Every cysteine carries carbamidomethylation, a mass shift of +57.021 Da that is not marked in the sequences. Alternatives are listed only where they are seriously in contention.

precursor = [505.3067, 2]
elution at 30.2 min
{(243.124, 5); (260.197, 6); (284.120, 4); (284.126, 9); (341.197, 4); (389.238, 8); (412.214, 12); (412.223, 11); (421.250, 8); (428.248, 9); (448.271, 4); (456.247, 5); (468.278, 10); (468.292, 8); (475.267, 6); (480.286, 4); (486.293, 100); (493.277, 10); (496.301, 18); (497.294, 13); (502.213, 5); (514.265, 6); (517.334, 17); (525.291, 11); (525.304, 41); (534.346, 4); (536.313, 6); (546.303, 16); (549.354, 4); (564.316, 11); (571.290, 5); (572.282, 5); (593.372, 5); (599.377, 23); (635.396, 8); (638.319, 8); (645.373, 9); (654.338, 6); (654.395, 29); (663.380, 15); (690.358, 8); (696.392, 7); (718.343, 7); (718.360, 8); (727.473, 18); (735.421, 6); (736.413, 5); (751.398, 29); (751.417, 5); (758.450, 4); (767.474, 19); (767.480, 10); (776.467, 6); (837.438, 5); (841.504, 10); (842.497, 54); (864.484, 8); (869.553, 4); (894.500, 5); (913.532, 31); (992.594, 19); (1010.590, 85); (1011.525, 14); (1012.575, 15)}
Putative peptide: ELIHAVLSK (near certain, 99%)
Molecular formula: C46H80N12O13; Explained intensity: 17%; Backbone bonds with an ion: 6 of 8; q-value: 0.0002; Protein's organism: Chryseobacterium nematophagum
Ions assigned: 654.395 = y6; 496.301 = parent-H2O 2+; 517.334 = y5; 546.303 = b5-H2O; 663.380 = b6; 564.316 = b5; 767.480 = y7; 493.277 = b4; 645.373 = b6-H2O; 475.267 = b4-H2O; 776.467 = b7; 758.450 = b7-H2O

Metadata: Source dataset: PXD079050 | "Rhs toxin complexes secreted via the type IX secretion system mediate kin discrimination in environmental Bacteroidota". This one is from Chryseobacterium nematophagum. Experimental condition: material: culture supernatant (secreted proteins); time: overnight culture; extract: TCA precipitation. The protein sample was treated with trypsin for digestion. Spectrometer: timsTOF HT.